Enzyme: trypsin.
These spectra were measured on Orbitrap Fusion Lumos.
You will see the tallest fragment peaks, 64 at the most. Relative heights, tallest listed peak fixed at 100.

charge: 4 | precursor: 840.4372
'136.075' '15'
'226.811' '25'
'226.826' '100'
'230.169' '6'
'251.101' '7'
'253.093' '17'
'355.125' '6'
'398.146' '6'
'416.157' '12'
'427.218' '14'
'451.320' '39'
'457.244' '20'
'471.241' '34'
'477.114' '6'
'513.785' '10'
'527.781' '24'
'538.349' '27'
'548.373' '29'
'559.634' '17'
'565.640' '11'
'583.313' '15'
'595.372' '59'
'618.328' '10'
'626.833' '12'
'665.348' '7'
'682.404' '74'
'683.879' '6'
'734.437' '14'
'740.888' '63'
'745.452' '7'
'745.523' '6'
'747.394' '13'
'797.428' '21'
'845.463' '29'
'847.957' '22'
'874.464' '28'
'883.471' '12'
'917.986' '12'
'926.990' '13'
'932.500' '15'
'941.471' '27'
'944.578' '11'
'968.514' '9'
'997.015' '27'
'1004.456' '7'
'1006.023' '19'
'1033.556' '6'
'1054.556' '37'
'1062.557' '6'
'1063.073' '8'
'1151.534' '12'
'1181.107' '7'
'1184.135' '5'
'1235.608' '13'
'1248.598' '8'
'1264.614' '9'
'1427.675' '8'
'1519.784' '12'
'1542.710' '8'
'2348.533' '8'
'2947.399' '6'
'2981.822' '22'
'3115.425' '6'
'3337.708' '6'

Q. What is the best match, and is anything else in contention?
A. [+304.2071]-QAQDGHLPTLDLTASTGISDTSYSGSK[+304.2071] (firm, 99%)

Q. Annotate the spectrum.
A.
  136.08 Y immonium
  251.10 int. SY
  427.22 int. PTLD
  451.32 y1
  471.24 b6(2+)
  527.78 b7(2+)
  538.35 y2
  595.37 y3
  626.83 b9(2+)
  682.40 y4
  740.89 b11(2+)
  747.39 b4
  797.43 b12(2+)
  845.46 y5
  847.96 b13(2+)
  874.46 b14-H2O(2+)
  883.47 b14(2+)
  917.99 b15-H2O(2+)
  926.99 b15(2+)
  932.50 y6
  941.47 b6
  968.51 b16-H2O(2+)
  997.02 b17-H2O(2+)
  1006.02 b17(2+)
  1033.56 y7
  1054.56 b7
  1062.56 b18(2+)
  1235.61 y9

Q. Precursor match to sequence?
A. Computed m/z 840.4369, giving +0.3 ppm error.